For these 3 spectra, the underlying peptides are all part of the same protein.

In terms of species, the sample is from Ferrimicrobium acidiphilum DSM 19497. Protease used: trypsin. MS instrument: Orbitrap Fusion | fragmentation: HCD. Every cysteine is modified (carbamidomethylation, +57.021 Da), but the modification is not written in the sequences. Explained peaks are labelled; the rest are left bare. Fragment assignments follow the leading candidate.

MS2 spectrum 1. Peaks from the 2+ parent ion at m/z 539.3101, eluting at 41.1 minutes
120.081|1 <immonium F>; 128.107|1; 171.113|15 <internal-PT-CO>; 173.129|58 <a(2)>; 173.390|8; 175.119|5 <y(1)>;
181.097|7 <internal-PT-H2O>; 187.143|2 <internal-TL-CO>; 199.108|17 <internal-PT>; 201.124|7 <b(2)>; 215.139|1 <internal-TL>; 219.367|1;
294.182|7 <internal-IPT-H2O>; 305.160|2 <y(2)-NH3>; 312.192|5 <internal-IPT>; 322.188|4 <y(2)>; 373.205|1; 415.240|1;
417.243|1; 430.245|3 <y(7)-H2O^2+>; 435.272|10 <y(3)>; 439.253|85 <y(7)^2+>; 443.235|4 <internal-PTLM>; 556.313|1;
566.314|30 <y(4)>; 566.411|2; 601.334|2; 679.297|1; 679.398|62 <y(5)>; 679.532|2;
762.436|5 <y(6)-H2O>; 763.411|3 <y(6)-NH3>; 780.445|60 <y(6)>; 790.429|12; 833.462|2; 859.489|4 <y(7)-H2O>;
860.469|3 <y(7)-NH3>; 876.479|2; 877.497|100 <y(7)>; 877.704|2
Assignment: SIPTLMLFR (99%)

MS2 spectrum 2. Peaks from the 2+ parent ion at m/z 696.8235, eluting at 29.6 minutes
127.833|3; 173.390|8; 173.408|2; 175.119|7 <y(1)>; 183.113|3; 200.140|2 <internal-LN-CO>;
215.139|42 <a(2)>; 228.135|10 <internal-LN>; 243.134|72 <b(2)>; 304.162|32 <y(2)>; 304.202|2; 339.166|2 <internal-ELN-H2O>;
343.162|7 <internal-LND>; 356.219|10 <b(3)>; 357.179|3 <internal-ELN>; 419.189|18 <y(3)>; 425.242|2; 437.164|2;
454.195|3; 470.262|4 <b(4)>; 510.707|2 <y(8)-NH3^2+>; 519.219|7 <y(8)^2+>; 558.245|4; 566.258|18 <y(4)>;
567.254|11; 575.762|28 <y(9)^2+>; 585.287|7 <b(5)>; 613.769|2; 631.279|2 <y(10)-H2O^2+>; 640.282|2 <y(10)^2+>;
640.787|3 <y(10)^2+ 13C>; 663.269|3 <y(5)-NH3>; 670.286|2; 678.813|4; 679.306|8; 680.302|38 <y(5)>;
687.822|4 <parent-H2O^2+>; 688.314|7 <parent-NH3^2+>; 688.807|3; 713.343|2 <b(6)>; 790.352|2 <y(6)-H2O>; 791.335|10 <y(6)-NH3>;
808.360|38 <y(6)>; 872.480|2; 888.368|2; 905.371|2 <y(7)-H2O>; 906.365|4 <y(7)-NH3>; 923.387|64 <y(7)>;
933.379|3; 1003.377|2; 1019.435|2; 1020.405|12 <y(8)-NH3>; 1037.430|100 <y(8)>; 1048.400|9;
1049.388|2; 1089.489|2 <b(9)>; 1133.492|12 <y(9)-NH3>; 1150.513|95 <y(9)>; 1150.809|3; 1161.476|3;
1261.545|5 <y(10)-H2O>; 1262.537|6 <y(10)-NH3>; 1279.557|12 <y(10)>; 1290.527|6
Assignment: LELNDQNFDER (99%)

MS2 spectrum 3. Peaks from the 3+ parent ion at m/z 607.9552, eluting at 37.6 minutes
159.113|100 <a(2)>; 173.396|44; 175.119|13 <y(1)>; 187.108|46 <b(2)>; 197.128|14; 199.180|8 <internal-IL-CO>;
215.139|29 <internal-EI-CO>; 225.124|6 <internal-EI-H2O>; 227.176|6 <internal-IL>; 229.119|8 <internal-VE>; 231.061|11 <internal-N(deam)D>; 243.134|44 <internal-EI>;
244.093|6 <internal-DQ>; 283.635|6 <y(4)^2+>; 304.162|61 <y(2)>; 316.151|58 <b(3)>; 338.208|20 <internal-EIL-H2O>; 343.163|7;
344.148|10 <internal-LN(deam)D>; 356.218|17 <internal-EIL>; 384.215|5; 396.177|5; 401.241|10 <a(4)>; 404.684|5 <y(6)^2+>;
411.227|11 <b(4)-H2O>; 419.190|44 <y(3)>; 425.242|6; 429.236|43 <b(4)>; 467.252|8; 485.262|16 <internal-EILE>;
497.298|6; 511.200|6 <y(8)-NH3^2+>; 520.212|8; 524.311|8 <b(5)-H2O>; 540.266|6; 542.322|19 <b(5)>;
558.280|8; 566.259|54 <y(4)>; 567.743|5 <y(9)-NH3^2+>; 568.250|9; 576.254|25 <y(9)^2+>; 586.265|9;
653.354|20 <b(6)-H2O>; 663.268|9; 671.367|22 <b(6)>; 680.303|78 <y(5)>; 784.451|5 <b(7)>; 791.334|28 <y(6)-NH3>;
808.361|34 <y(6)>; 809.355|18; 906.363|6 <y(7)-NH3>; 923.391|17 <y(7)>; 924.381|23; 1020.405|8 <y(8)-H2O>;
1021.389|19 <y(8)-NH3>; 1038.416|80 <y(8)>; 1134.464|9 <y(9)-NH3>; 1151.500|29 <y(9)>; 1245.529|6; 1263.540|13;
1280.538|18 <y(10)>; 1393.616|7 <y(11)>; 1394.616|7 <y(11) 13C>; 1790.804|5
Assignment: SVEILELN(deam)DQNFDER (95%)

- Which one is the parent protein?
  Thioredoxin (trxA2, A0A0D8FT52).

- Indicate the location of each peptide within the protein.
  SVEILELNDQNFDER (2-16), LELNDQNFDER (6-16), SIPTLMLFR (75-83).

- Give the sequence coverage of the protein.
  Coverage = 24/110 residues = 22%.